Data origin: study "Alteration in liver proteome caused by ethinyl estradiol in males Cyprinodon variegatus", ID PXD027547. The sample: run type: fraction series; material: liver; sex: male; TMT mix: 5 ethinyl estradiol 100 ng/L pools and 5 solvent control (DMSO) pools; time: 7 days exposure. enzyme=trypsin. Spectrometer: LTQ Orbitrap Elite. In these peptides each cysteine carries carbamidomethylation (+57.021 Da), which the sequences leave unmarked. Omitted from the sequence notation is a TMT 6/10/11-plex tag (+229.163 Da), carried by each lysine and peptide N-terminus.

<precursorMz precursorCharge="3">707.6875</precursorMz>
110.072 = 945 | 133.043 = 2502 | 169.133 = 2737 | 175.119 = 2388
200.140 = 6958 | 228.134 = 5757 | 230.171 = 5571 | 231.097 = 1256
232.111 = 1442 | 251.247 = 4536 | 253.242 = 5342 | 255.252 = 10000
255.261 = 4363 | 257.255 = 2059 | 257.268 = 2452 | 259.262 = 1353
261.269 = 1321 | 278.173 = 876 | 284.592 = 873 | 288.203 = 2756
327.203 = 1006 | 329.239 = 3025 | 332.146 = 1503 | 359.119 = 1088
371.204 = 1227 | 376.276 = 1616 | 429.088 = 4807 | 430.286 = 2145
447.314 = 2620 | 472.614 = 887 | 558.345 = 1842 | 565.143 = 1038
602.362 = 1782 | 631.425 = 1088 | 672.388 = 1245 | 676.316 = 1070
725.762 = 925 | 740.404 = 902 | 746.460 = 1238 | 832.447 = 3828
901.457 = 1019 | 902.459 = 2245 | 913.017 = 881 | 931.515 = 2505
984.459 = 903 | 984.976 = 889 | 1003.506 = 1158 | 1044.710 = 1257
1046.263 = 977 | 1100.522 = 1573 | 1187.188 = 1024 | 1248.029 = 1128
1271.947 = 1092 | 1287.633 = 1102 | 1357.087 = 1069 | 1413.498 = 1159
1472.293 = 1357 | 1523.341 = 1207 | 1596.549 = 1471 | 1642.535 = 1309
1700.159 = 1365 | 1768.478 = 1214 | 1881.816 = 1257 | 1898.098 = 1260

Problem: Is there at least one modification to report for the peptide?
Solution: Negative.

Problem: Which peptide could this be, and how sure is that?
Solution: VTQNNDECVTETLAAAR
P(correct): 99%

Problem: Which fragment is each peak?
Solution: y1 +R 175.119; y6 602.362; y8 +TE 832.447; y9 +V 931.515; b1 +V 329.239; b2 +T 430.286; b3 +Q 558.345; b4 +N 672.388; b6 +ND 901.457; y4-NH3 371.204; C(cam) immonium 133.043; intact tag 230.171

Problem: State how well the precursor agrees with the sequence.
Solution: The deviation from the calculated m/z of 707.6863 is +1.7 ppm.

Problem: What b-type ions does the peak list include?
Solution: b1, b2, b3, b4 and b6.

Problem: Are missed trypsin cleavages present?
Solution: It has none.

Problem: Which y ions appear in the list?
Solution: y1, y6, y8 and y9.